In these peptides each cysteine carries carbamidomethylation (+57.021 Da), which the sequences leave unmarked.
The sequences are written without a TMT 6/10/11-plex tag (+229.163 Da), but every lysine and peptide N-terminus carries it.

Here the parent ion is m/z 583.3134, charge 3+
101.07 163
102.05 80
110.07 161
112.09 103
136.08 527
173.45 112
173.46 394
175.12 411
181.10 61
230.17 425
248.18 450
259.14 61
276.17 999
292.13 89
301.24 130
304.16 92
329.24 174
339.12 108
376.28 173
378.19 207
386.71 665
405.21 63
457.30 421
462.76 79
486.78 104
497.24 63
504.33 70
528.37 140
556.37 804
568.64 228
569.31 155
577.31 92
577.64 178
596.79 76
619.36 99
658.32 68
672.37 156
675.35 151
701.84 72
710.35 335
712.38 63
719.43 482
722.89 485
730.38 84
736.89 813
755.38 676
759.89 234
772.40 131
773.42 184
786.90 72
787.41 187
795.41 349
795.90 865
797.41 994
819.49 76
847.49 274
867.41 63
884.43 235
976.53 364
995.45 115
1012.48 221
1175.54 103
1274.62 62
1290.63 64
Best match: VQVYQEPNRETR (99%)
Modifications: only the fixed ones
Calculated mass: 1746.9216 Da
Matched intensity: 63%
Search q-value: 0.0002
Precursor neutral mass: 1746.918 Da
Order taken from the database: P7-R9
Explained peaks:
101.07 163 imm Q
102.05 80 imm E
110.07 161 unknown
112.09 103 imm R-NH3
136.08 527 imm Y
173.45 112 unknown
173.46 394 unknown
175.12 411 y1
181.10 61 unknown
230.17 425 tag ion
248.18 450 unknown
259.14 61 y2-NH3
276.17 999 y2
292.13 89 int. YQ
301.24 130 a1
304.16 92 unknown
329.24 174 b1
339.12 108 unknown
376.28 173 unknown
378.19 207 y6-NH3²⁺
386.71 665 y6²⁺
405.21 63 y3
457.30 421 b2
462.76 79 unknown
486.78 104 unknown
497.24 63 int. EPNR
504.33 70 unknown
528.37 140 a3
556.37 804 b3
568.64 228 unknown
569.31 155 unknown
577.31 92 p-H2O³⁺
577.64 178 p-NH3³⁺
596.79 76 y9²⁺
619.36 99 unknown
658.32 68 y5-NH3
672.37 156 b9²⁺
675.35 151 unknown
701.84 72 y11-NH3²⁺
710.35 335 y11²⁺
712.38 63 unknown
719.43 482 b4
722.89 485 unknown
730.38 84 unknown
736.89 813 b10²⁺
755.38 676 y6-NH3
759.89 234 unknown
772.40 131 y6
773.42 184 unknown
786.90 72 unknown
787.41 187 b11²⁺
795.41 349 unknown
795.90 865 unknown
797.41 994 unknown
819.49 76 a5
847.49 274 b5
867.41 63 unknown
884.43 235 y7-NH3
976.53 364 b6
995.45 115 unknown
1012.48 221 y8-NH3
1175.54 103 y9-NH3
1274.62 62 y10-NH3
1290.63 64 unknown

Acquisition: The sample derives from Homo sapiens. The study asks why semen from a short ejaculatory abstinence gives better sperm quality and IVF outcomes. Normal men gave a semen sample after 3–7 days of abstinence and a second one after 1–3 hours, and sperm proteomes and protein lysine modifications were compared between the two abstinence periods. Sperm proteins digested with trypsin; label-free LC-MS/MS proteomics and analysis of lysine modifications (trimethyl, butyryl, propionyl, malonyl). Conditions of this sample: material: sperm from semen; clinical group: normal. The digesting enzyme was trypsin. The spectra come from Orbitrap Fusion, and fragmentation was by HCD.